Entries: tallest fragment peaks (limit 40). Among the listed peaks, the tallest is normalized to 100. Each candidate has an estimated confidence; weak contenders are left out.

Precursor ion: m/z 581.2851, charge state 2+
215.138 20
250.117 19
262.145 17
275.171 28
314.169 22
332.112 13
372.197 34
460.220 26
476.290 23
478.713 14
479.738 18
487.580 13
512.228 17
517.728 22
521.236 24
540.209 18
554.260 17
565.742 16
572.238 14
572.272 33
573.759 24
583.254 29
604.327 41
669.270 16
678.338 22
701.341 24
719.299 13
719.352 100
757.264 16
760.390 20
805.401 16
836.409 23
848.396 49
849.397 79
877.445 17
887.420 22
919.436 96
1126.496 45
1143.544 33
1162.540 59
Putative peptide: ELAEDESLQK, probability 99%
Modifications: none; Chemical formula: C48H80N12O21; Calculated mass: 1160.5561 Da; Mass error: -0.4 ppm; Bond coverage: 5 of 9; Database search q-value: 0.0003; From protein: U3 small nucleolar ribonucleoprotein protein IMP4 (IMP4, P53941); Species: Saccharomyces cerevisiae; Observed mass: 1160.556 Da; Order not shown by the fragments: E1-L2, E6-L8, Q9-K10
Peak assignments: 215.138 is a2; 275.171 is y2; 314.169 is b3; 460.220 is y8++; 572.272 is precursor-H2O++; 604.327 is y5; 669.270 is b6-H2O; 701.341 is y6-H2O; 719.352 is y6; 848.396 is y7; 919.436 is y8

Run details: Sample organism: Saccharomyces cerevisiae. Conditions of this sample: strain: BY4741; material: isolated vacuoles; genotype: vps35 deletion; time: stationary phase. The protease used was trypsin. Instrument = timsTOF Pro.